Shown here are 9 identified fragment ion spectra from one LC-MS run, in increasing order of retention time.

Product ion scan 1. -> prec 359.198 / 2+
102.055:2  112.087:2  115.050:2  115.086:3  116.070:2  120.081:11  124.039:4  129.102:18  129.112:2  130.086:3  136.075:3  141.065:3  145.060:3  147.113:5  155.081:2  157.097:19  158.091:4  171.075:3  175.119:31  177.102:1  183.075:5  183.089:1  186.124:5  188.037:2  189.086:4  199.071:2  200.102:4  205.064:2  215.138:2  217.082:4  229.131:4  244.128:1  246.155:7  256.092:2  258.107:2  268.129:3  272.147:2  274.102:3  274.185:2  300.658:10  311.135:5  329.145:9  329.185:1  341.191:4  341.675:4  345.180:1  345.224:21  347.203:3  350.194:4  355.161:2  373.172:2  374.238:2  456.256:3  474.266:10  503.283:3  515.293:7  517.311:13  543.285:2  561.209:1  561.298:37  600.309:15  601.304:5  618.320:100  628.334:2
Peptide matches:
- VGSEVAR	very strong, 99%
Modified residues: none | Formula: C29H52N10O11 | Monoisotopic mass: 716.3817 Da
Fragment ions:
102.055,imm. E
112.087,imm. R-NH3
129.102,a2+
129.112,imm. R
145.060,int GS
157.097,b2+
158.091,y1-NH3+
175.119,y1+
189.086,int SE-CO
199.071,int SE-H2O
217.082,int SE
229.131,y2-NH3+
244.128,b3+
246.155,y2+
256.092,int GSE-H2O
272.147,y5-H2O++
274.102,int GSE
300.658,y6-H2O++
345.224,y3+
350.194,prec-H2O++
355.161,b4-H2O+
373.172,b4+
456.256,y4-H2O+
474.266,y4+
561.298,y5+
600.309,y6-H2O+
618.320,y6+

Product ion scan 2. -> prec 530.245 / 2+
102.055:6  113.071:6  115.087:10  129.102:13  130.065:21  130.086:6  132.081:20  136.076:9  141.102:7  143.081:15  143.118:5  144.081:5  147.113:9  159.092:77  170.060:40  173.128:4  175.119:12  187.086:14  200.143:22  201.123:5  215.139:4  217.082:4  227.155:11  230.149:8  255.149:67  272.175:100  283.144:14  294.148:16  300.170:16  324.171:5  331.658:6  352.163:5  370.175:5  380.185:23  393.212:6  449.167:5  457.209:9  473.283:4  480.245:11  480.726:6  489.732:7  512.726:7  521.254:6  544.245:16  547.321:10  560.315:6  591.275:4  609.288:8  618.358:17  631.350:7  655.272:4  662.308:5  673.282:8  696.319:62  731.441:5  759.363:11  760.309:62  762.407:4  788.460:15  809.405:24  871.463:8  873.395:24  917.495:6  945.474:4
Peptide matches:
- WLSESYM(ox)K	very strong, 99%
Modified residues: oxidation on M7 | Formula: C48H70N10O15S | Monoisotopic mass: 1058.4743 Da
Fragment ions:
102.055,imm. E
129.102,y1-H2O+
130.086,y1-NH3+
136.076,imm. Y
147.113,y1+
159.092,imm. W
230.149,y2-CH4SO+
272.175,a2+
294.148,y2+
300.170,b2+
393.212,y3-CH4SO+
457.209,y3+
480.245,y4-CH4SO+
544.245,y4+
609.288,y5-CH4SO+
655.272,y5-H2O+
673.282,y5+
696.319,y6-CH4SO+
760.309,y6+
809.405,y7-CH4SO+
873.395,y7+

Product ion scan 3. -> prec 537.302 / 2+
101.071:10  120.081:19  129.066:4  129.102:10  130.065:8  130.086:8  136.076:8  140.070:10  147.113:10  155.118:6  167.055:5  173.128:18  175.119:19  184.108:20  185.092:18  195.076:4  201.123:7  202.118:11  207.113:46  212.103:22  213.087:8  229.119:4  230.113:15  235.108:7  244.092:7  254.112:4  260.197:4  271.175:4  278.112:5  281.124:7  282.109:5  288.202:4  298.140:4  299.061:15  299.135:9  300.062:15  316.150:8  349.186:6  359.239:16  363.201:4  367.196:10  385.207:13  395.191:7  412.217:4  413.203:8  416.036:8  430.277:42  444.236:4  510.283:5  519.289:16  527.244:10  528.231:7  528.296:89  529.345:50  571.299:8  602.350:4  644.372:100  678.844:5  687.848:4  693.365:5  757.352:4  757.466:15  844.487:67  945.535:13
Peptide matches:
- QTSIDVAALR	very strong, 99%
Modified residues: none | Formula: C45H80N14O16 | Monoisotopic mass: 1072.5877 Da
Fragment ions:
101.071,a1+
173.128,int SI-CO
175.119,y1+
201.123,int SI
202.118,a2+
212.103,b2-H2O+
213.087,b2-NH3+
229.119,int ID
230.113,b2+
271.175,y2-NH3+
288.202,y2+
298.140,int SID-H2O
299.135,b3-H2O+
316.150,int SID
359.239,y3+
412.217,b4-H2O+
413.203,b4-NH3+
430.277,y4+
527.244,b5-H2O+
528.231,b5-NH3+
528.296,prec-H2O++
529.345,y5+
644.372,y6+
844.487,y8+
945.535,y9+

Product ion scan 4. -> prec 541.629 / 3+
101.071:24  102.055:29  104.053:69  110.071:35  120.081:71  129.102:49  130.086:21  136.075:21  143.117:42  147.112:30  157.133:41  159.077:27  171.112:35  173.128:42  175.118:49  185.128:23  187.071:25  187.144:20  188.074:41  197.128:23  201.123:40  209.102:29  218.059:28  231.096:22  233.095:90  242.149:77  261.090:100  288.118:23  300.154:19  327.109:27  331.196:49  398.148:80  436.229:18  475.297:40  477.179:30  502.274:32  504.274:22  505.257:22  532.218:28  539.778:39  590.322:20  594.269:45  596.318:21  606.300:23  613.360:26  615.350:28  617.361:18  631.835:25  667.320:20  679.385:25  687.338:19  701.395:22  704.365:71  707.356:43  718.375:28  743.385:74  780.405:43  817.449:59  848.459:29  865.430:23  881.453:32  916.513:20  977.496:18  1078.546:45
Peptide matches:
- (ac)-M(ox)HAPVLVLNDATKR	very strong, 99%
Modified residues: acetylation on the N-terminus and oxidation on M1 | Formula: C70H119N21O21S | Monoisotopic mass: 1621.8610 Da
Fragment ions:
104.053,imm. M
110.071,imm. H
175.118,y1+
288.118,int DAT
327.109,b2+
398.148,b3+
475.297,y4+
590.322,y5+
594.269,b5+
613.360,y11++
687.338,y6-NH3+
704.365,y6+
707.356,b6+
817.449,y7+
916.513,y8+

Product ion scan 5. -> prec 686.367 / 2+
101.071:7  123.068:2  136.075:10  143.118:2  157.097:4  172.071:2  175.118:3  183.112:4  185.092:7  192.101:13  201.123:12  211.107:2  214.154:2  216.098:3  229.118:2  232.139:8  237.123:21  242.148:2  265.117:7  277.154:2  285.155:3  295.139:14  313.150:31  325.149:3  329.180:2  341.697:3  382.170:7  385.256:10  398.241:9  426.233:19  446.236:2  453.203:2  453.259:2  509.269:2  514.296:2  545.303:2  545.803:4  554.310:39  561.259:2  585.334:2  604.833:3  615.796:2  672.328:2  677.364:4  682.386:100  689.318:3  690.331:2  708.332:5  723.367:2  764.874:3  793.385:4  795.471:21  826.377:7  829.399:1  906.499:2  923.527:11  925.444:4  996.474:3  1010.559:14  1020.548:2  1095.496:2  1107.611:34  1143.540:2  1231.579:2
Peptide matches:
- YTPSQLPAEPLR	very strong, 99%
Modified residues: none | Formula: C62H98N16O19 | Monoisotopic mass: 1370.7194 Da
Fragment ions:
101.071,imm. Q
136.075,imm. Y
157.097,int PS-CO
175.118,y1+
185.092,int PS
214.154,int QL-CO
216.098,int SQ
237.123,a2+
242.148,int QL
265.117,b2+
295.139,int PSQ-H2O
313.150,int PSQ
329.180,int SQL
341.697,y6++
385.256,y3+
398.241,y7++
426.233,int PSQL
453.259,y8-H2O++
514.296,y4+
545.303,y10-H2O++
554.310,y10++
585.334,y5+
604.833,y11++
672.328,b6-H2O+
677.364,prec-H2O++
682.386,y6+
795.471,y7+
906.499,y8-NH3+
923.527,y8+
1010.559,y9+
1107.611,y10+
Likely co-fragmented peptide: EVNGAGINASFAVHQDVDGR (3+), giving b2+ 229.118, y2+ 232.139, y4+ 446.236, y5+ 561.259, y6+ 689.318, y7+ 826.377, y8+ 925.444

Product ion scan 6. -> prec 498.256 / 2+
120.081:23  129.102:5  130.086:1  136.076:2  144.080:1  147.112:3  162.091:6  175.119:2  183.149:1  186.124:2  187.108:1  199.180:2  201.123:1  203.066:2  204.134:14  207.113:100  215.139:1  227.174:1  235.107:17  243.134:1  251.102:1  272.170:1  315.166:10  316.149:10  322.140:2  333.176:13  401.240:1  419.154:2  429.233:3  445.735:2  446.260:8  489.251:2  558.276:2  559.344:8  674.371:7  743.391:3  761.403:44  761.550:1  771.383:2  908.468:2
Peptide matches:
- SFSDLIEGK	very strong, 99%
Modified residues: none | Formula: C44H70N10O16 | Monoisotopic mass: 994.4971 Da
Fragment ions:
120.081,imm. F
129.102,y1-H2O+
130.086,y1-NH3+
147.112,y1+
186.124,y2-H2O+
187.108,y2-NH3+
199.180,int LI-CO
203.066,int SD
204.134,y2+
207.113,a2+
215.139,int IE-CO
227.174,int LI
235.107,b2+
243.134,int IE
315.166,y3-H2O+
316.149,y3-NH3+
322.140,b3+
333.176,y3+
419.154,b4-H2O+
429.233,y4-NH3+
445.735,y8-H2O++
446.260,y4+
489.251,prec-H2O++
559.344,y5+
674.371,y6+
743.391,y7-H2O+
761.403,y7+
908.468,y8+

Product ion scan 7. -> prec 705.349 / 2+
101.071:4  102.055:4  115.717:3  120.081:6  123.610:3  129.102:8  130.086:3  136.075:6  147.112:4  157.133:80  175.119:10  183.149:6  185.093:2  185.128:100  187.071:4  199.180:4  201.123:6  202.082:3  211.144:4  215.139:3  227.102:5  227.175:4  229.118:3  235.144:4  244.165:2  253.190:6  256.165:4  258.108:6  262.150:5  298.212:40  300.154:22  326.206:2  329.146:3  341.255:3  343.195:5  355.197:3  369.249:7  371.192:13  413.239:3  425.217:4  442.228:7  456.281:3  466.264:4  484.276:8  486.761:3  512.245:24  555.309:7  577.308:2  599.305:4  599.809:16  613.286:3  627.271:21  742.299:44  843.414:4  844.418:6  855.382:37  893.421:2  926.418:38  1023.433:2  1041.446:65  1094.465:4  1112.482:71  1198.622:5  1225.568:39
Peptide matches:
- AILADALDDSYSR	very strong, 99%
Modified residues: none | Formula: C60H96N16O23 | Monoisotopic mass: 1408.6834 Da
Fragment ions:
136.075,imm. Y
157.133,a2+
175.119,y1+
185.128,b2+
187.071,int AD
199.180,int IL-CO
201.123,int LD-CO
227.175,int IL
229.118,int LD
258.108,int ADA
262.150,y2+
298.212,b3+
300.154,int LAD
341.255,a4+
369.249,b4+
371.192,int LADA
413.239,int ILAD
425.217,y3+
456.281,a5+
466.264,b5-H2O+
484.276,b5+
512.245,y4+
555.309,b6+
613.286,y11++
627.271,y5+
742.299,y6+
855.382,y7+
926.418,y8+
1023.433,y9-H2O+
1041.446,y9+
1094.465,y10-H2O+
1112.482,y10+
1225.568,y11+

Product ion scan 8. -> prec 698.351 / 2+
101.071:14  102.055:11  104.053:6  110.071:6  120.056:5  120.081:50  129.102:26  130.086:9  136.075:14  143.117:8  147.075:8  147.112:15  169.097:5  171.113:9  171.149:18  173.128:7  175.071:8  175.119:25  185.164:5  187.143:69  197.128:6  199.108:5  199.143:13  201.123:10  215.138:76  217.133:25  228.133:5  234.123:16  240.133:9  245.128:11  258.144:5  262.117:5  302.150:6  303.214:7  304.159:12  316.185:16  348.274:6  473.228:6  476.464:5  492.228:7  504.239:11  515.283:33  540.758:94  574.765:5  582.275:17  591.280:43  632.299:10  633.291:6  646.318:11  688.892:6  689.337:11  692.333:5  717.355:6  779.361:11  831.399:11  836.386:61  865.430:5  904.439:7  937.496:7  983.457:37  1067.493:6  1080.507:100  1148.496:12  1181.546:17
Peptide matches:
- TLTPFGFQAEER	very strong, 99%
Modified residues: none | Formula: C63H94N16O20 | Monoisotopic mass: 1394.6830 Da
Fragment ions:
101.071,imm. Q
102.055,imm. E
120.081,imm. F
171.113,int TP-CO
175.119,y1+
187.143,a2+
197.128,b2-H2O+
199.108,int TP
215.138,b2+
217.133,int PF-CO
245.128,int PF
302.150,int PFG
304.159,y2+
316.185,b3+
492.228,y8++
504.239,y4+
540.758,y9++
582.275,y10-H2O++
591.280,y10++
632.299,y5+
689.337,prec-H2O++
779.361,y6+
836.386,y7+
983.457,y8+
1080.507,y9+
1181.546,y10+

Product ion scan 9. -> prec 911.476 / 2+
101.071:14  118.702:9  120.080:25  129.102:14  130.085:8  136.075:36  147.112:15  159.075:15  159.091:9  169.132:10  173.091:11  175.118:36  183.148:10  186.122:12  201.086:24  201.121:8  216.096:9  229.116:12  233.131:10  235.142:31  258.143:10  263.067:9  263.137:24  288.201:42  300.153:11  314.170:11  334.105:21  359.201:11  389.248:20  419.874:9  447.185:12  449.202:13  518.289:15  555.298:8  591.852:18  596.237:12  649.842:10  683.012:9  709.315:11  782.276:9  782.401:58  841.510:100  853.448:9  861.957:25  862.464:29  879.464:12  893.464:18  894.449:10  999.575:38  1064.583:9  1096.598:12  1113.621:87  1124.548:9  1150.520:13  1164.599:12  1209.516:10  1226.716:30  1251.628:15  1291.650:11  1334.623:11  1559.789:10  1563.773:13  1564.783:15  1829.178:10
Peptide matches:
- YVADM(ox)INSAPLLETLR	very strong, 99%
Modified residues: oxidation on M5 | Formula: C80H132N20O26S | Monoisotopic mass: 1820.9342 Da
Fragment ions:
136.075,imm. Y
159.075,int SA
175.118,y1+
235.142,a2+
263.067,int DM(ox)
263.137,b2+
288.201,y2+
334.105,int ADM(ox)
389.248,y3+
447.185,int ADM(ox)I
449.202,b4+
518.289,y4+
596.237,b5+
709.315,b6+
841.510,y7+
879.464,prec-CH4SO++
999.575,y9+
1096.598,y10-NH3+
1113.621,y10+
1226.716,y11+
1559.789,y14+

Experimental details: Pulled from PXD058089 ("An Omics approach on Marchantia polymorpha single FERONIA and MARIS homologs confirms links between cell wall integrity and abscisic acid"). Origin (species): Marchantia polymorpha. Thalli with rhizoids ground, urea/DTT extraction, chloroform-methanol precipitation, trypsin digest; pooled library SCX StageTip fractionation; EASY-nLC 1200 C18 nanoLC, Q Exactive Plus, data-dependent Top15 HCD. Conditions of this sample: run type: fraction series; material: thallus with rhizoids; pooled conditions: Tak-1, Tak-2, Mpfer-1, Mpmri-1; extract: strong cation exchange fractionation; fraction: SCX fraction 6. The protease here was trypsin. MS instrument: Q Exactive Plus | fragmentation: HCD.